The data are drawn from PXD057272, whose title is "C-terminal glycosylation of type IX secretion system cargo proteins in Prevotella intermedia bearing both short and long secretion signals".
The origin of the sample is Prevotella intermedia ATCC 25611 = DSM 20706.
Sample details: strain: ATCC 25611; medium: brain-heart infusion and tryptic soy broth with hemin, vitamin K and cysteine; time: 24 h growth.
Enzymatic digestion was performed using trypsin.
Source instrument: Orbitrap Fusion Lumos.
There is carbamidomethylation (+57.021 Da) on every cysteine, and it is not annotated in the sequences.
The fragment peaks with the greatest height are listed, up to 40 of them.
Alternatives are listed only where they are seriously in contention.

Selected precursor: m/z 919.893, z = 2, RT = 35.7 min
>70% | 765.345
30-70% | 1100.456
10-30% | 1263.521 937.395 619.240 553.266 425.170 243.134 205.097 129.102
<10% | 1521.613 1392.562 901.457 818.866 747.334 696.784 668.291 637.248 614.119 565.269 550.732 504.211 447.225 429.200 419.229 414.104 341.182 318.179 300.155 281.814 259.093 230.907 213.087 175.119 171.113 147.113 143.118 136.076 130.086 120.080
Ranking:
  FGLEEYYGDPDKM[Dioxidation]DK (fairly high)
Modifications: dioxidation on M13 | Molecular formula: C81H115N17O30S | Calculated monoisotopic mass: 1837.7716 Da | Matched intensity: 89% | Bonds covered: 11 of 14 | From protein: Energy-dependent translational throttle protein EttA (ettA, A0A246EX97) | Position in protein: 117-131 | Stretches of unproven order: F1-G2, G8-D9, M13-D14
Peak labels: 120.080 immonium F, 129.102 y_1-H2O, 130.086 y_1-NH3, 136.076 immonium Y, 143.118 GL-CO internal, 147.113 y_1, 171.113 GL internal, 205.097 b_2, 213.087 DP internal, 243.134 LE internal, 259.093 EE internal, 300.155 GLE internal, 318.179 b_3, 341.182 PDK internal, 419.229 a_4, 425.170 y_3, 429.200 GLEE internal, 447.225 b_4, 504.211 PDKM[Dioxidation] internal, 550.732 y_9++, 553.266 y_4, 619.240 PDKM[Dioxidation]D internal, 668.291 y_5, 696.784 y_11++, 747.334 y_6-H2O, 765.345 y_6, 937.395 y_8, 1100.456 y_9, 1263.521 y_10, 1392.562 y_11, 1521.613 y_12